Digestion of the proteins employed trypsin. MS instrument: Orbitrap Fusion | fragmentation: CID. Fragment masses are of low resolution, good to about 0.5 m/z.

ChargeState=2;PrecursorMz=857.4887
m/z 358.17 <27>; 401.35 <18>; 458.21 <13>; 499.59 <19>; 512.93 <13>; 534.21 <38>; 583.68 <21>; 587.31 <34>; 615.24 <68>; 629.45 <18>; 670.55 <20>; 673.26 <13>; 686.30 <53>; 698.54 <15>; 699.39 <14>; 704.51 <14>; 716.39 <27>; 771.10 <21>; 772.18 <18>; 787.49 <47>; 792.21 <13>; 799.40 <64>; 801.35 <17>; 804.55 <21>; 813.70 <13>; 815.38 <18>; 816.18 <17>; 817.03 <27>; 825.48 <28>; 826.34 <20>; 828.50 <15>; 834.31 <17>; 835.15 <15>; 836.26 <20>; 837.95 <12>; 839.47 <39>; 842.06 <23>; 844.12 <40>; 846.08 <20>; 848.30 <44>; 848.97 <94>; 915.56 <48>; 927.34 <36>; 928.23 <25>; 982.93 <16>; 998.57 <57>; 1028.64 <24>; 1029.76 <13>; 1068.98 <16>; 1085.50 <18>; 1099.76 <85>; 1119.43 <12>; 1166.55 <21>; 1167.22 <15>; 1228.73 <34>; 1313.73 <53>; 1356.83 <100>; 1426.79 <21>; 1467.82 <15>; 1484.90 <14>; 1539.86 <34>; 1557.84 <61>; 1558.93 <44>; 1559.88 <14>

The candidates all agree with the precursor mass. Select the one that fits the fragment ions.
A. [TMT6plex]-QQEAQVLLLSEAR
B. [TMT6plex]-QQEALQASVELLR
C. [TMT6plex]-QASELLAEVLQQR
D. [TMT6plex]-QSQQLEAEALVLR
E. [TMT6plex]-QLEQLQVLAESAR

Best fit: B

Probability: 0.99
Ion assignments: 358.17 [b1], 401.35 [y3], 458.21 [a2], 587.31 [a3], 615.24 [b3], 629.45 [y5], 686.30 [b4], 716.39 [y6], 787.49 [y7], 799.40 [b5], 848.97 [precursor-H2O^2], 915.56 [y8], 927.34 [b6], 928.23 [b6 isotope], 998.57 [b7], 1028.64 [y9], 1029.76 [y9 isotope], 1085.50 [b8], 1099.76 [y10], 1166.55 [b9-H2O], 1228.73 [y11], 1313.73 [b10], 1356.83 [y12], 1426.79 [b11], 1539.86 [b12]